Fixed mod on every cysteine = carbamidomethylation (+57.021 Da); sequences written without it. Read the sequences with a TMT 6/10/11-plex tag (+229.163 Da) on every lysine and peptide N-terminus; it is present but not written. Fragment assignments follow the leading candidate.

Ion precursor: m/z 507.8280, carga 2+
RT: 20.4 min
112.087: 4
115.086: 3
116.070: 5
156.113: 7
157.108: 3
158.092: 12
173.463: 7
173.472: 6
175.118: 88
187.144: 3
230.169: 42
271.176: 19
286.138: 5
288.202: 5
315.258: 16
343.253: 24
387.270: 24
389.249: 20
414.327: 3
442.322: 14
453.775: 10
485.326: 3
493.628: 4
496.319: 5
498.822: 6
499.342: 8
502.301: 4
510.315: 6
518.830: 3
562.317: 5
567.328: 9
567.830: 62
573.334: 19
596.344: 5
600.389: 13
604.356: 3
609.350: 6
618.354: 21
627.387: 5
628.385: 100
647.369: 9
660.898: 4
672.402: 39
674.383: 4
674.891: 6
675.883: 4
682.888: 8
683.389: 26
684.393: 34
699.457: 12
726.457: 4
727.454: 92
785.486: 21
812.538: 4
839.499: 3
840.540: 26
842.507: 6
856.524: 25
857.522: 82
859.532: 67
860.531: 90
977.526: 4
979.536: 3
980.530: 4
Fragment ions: 175.118 y1 +R; 288.202 y2 +I; 387.270 y3 +V; 573.334 y5 +GE; 672.402 y6 +V; 343.253 b1 +L; 442.322 b2 +V; 499.342 b3 +G; 628.385 b4 +E; 727.454 b5 +V; 840.540 b6 +I; 157.108 y1-H2O; 158.092 y1-NH3; 271.176 y2-NH3; 315.258 a1; 414.327 a2; 600.389 a4; 699.457 a5; 812.538 a6; 498.822 precursor-H2O²⁺; 286.138 internal VGE; 112.087 immonium R-NH3; 230.169 cleaved tag
Peptide candidates: {"LVGEVIR": 0.98}
Formula: C43[13C]4H84N11[15N]O12 | Source protein: V-type proton ATPase catalytic subunit A (CTHT_0027860, G0S792) | Taxon: Chaetomium thermophilum | Observed mass: 1013.641 Da | Order not shown by the fragments: none

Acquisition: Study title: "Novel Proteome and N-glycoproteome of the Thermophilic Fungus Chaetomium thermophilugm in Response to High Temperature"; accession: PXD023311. The biological material was derived from Thermochaetoides thermophila. Sample details: strain: CGMCC 3.17990; material: mycelium; medium: CCM medium; time: 3 days growth; temperature: 30, 50 and 55 °C mixed in one TMT set; fraction: 10. The proteins were cleaved with trypsin. Setup: Q Exactive Plus, HCD.